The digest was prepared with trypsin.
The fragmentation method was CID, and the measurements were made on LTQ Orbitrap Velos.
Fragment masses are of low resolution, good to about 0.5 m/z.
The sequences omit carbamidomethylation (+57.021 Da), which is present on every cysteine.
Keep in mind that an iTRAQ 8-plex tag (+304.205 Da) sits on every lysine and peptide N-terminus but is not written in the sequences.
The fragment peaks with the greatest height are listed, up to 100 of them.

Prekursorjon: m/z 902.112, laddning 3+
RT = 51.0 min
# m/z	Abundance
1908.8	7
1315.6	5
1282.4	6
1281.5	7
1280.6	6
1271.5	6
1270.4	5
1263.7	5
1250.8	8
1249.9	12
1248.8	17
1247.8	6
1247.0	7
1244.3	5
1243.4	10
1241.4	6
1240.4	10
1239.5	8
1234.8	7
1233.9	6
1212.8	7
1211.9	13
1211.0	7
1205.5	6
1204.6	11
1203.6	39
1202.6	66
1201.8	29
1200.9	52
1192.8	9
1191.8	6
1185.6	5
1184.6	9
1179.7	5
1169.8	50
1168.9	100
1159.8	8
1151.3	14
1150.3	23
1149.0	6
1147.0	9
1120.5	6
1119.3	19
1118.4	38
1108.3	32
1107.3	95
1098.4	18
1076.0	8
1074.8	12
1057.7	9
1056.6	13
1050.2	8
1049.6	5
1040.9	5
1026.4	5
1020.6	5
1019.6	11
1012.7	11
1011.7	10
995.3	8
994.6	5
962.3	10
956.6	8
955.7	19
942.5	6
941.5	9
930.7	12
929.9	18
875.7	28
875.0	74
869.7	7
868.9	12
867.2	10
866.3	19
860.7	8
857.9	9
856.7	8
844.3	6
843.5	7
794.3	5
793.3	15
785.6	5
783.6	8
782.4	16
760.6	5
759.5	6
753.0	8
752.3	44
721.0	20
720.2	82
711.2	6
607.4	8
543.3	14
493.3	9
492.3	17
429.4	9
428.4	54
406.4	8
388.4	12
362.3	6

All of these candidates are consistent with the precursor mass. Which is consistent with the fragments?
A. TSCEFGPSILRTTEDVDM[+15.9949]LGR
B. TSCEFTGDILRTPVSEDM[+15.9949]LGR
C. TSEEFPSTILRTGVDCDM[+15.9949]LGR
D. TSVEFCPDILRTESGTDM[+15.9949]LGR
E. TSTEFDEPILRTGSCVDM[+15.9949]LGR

B, TSCEFTGDILRTPVSEDM[+15.9949]LGR. In terms of matched b and y ions, the counts are 13 for A, 19 for B, 9 for C, 11 for D and 10 for E.

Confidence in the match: confident, 99%
Assigned peaks: 1107.3: b17²⁺, 1202.6: b8, 752.3: y13²⁺, 1203.6: b8 isotope, 1150.3: y20²⁺, 492.3: y4, 782.4: b4, 793.3: b11²⁺, 1012.7: b6-H2O, 1019.6: y9, 962.3: y17²⁺, 941.5: b14²⁺, 1184.6: b8-H2O, 783.6: b4 isotope, 406.4: b1, 607.4: y5, 843.5: b12²⁺, 1120.5: y10, 1020.6: y9 isotope, 1185.6: b8-H2O isotope, 1049.6: b16²⁺, 1315.6: b9, 1026.4: y18²⁺